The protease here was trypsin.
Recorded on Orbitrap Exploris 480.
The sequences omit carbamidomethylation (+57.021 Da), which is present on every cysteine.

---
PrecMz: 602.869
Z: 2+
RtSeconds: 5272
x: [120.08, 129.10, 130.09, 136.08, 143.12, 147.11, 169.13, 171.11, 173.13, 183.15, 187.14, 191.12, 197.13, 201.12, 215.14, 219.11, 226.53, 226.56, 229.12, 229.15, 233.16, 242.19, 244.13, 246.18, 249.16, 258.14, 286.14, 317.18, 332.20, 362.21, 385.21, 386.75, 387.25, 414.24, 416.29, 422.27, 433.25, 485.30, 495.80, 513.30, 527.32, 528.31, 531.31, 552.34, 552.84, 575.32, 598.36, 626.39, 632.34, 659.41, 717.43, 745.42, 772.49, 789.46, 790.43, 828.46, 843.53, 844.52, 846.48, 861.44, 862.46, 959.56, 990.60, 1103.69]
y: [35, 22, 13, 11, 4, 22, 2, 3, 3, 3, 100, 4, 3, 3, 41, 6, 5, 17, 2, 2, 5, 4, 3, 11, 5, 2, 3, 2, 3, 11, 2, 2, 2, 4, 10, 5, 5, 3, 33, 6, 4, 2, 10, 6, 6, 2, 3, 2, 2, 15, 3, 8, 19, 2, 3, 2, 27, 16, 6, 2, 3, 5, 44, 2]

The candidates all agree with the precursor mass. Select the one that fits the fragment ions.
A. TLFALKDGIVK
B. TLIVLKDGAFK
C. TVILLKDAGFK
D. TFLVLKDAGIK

The answer is TLFALKDGIVK, option A. For the b and y ions, the match counts are 19 for A, 6 for B, 4 for C and 6 for D.

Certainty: confident
Assignments: imm. F at 120.08, y1-H2O+ at 129.10, y1-NH3+ at 130.09, internal-GI-CO at 143.12, y1+ at 147.11, internal-GI at 171.11, a2+ at 187.14, internal-FA-CO at 191.12, b2-H2O+ at 197.13, b2+ at 215.14, internal-FA at 219.11, y2-NH3+ at 229.15, internal-LK at 242.19, internal-KD at 244.13, y2+ at 246.18, internal-DGI at 286.14, internal-LFA at 332.20, b3+ at 362.21, internal-DGIV at 385.21, y7++ at 386.75, internal-LKDG at 414.24, y4+ at 416.29, y8++ at 422.27, b4+ at 433.25, y9++ at 495.80, y5-H2O+ at 513.30, b5-H2O+ at 528.31, y5+ at 531.31, y10++ at 552.34, y10++ isotope at 552.84, y6+ at 659.41, y7+ at 772.49, b7+ at 789.46, b8-H2O+ at 828.46, y8+ at 843.53, b8+ at 846.48, b9+ at 959.56, y9+ at 990.60, y10+ at 1103.69